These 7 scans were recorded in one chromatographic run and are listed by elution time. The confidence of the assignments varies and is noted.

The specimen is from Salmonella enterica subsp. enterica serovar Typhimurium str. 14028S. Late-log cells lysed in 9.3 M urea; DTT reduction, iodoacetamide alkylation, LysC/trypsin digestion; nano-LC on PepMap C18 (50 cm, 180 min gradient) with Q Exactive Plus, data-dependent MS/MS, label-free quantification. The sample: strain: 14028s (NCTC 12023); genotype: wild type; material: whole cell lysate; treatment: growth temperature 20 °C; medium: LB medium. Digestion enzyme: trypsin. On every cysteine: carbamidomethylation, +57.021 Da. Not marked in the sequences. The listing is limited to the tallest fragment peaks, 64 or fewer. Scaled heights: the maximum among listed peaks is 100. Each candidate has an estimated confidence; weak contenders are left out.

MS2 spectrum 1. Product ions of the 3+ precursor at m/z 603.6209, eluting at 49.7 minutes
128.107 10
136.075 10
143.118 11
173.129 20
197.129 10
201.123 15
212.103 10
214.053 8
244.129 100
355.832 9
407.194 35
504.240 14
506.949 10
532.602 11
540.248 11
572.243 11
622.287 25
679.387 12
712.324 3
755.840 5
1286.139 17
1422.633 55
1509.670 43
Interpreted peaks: 136.08 is imm(Y), 173.13 is a2, 201.12 is b2, 1422.63 is y12, 1509.67 is y13
First choice: VTVSPNSEQGYHYEAK, tentative, 60%

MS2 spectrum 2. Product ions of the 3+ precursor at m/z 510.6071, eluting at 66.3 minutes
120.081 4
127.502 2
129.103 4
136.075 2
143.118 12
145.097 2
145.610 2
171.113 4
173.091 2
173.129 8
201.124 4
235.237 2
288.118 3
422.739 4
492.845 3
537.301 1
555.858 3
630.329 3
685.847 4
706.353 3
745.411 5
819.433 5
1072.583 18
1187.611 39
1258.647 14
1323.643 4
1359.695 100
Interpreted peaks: 143.12 is a2, 145.10 is int(TA-CO), 171.11 is b2, 173.09 is int(TA), 173.13 is int(VT-CO), 201.12 is int(VT), 288.12 is int(TAD), 422.74 is y8++, 1072.58 is y10, 1187.61 is y11, 1258.65 is y12, 1359.70 is y13
First choice: AVTADVEATLGNRGR, fairly confident, 90%
Modifications: none; Formula: C62H108N22O23; Explained intensity: 81%; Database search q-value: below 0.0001; Residues whose order the peaks leave open: A1-V2, V6-E7, A8-R15

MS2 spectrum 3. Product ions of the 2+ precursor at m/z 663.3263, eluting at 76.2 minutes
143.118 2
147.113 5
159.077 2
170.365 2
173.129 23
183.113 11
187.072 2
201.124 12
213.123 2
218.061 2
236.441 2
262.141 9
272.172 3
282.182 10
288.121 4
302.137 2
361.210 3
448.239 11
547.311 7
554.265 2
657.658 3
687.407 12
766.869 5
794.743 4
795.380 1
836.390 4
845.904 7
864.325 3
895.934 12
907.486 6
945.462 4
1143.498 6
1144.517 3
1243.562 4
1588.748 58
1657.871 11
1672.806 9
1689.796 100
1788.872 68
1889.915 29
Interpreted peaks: 147.11 is y1, 159.08 is b2, 201.12 is y2-NH3, 288.12 is b3, 687.41 is y7, 907.49 is y9
First choice: TGEMGYPSALTAK, fairly confident, 90%
Modifications: none; Formula: C57H92N14O20S; Explained intensity: 9%; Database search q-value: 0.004; Residues whose order the peaks leave open: T1-G2, G5-Y6, P7-A12

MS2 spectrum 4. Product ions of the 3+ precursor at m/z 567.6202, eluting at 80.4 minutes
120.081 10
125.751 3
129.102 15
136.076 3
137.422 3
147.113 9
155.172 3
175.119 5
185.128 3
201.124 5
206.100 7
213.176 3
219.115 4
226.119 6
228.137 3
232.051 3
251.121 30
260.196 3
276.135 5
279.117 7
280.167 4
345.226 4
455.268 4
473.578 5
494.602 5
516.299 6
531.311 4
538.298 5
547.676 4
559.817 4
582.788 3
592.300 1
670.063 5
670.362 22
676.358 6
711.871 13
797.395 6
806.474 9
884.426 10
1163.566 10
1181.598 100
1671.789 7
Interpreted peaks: 120.08 is imm(F), 129.10 is y1-H2O, 147.11 is y1, 201.12 is int(SL), 219.12 is int(FA), 251.12 is a2, 276.14 is int(FAG), 279.12 is b2, 582.79 is y10-NH3++, 676.36 is y12++, 711.87 is y13++, 797.40 is y6, 884.43 is y7, 1163.57 is y10-H2O, 1181.60 is y10
First choice: MFAGLPSLSHEQQQK, fairly confident, 90%
Modifications: none; Formula: C74H117N21O23S; Explained intensity: 64%; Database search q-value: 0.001; Residues whose order the peaks leave open: M1-F2, G4-L5, P6-L8, H10-Q14

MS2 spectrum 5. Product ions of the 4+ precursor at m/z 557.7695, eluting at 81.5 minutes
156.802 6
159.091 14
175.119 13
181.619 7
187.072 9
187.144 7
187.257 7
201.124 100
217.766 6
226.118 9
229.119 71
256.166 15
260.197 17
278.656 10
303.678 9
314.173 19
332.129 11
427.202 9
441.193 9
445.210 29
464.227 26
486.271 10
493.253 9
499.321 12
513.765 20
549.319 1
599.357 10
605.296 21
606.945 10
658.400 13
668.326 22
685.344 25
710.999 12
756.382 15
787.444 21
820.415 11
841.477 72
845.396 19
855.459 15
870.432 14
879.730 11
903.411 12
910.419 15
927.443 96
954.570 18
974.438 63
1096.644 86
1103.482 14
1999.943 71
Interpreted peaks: 175.12 is y1, 187.07 is int(AD), 201.12 is a2, 229.12 is b2, 278.66 is y4++, 427.20 is y7-NH3++, 464.23 is y8++, 513.77 is y9++, 605.30 is y16+++, 668.33 is y5-NH3, 685.34 is y5, 756.38 is y6, 870.43 is y7, 903.41 is b8, 910.42 is y8-NH3, 927.44 is y8, 1999.94 is y18
First choice: VEADCRATLGEVGNAEHMLR, confident, 99%
Modifications: only the fixed ones; Formula: C90H150N30O32S2; Explained intensity: 49%; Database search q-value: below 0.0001; Residues whose order the peaks leave open: V1-E2, A3-D4, C5-T8, L9-E11, H17-L19

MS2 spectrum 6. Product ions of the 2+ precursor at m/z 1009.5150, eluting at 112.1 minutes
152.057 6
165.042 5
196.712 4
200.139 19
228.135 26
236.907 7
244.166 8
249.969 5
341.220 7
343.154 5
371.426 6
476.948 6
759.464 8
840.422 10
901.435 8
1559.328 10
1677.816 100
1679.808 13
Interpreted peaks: 200.14 is a2, 228.14 is b2, 244.17 is y2, 341.22 is b3, 759.46 is y7, 1677.82 is y15
First choice: NIIPGFENCDVTILSTPK, tentative, 60%

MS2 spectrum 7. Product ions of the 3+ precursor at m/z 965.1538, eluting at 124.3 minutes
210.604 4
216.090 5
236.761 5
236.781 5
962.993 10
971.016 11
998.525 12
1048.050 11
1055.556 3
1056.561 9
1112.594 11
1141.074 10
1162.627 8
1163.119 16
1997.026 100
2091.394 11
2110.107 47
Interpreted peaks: 1055.56 is y19++, 1162.63 is y21++, 1163.12 is y21++ M+1, 1997.03 is y18, 2110.11 is y19
First choice: FGDSYTLIGSWLINDQPAGIGIREDR, tentative, 60%